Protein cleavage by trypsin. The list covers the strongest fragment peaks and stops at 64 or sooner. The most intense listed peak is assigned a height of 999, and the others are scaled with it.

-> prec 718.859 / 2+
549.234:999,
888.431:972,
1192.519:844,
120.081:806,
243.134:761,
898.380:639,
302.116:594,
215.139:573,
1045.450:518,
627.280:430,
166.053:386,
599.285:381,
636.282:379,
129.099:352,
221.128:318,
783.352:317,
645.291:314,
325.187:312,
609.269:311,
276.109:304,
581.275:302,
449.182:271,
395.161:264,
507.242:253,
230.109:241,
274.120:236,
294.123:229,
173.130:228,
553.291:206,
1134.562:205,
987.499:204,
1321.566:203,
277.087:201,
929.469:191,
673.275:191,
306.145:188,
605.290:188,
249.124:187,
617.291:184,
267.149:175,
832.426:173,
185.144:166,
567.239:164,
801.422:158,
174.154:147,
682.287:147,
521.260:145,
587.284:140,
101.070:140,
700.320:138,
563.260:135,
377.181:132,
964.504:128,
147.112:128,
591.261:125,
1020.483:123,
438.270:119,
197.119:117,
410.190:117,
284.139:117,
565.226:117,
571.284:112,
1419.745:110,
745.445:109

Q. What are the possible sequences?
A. TFGALDPVQITQM[+15.9949] (99%)

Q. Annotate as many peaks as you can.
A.
| m/z | ion |
|---|---|
| 101.070 | imm Q |
| 120.081 | imm F |
| 166.053 | y1+ |
| 221.128 | a2+ |
| 249.124 | b2+ |
| 277.087 | y2-NH3+ |
| 306.145 | b3+ |
| 377.181 | b4+ |
| 395.161 | y3+ |
| 587.284 | b6-H2O+ |
| 605.290 | b6+ |
| 801.422 | b8+ |
| 832.426 | y7+ |
| 929.469 | b9+ |

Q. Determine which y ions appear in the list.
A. y1, y3 and y7.

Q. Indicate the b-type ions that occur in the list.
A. b2, b3, b4, b6, b8 and b9.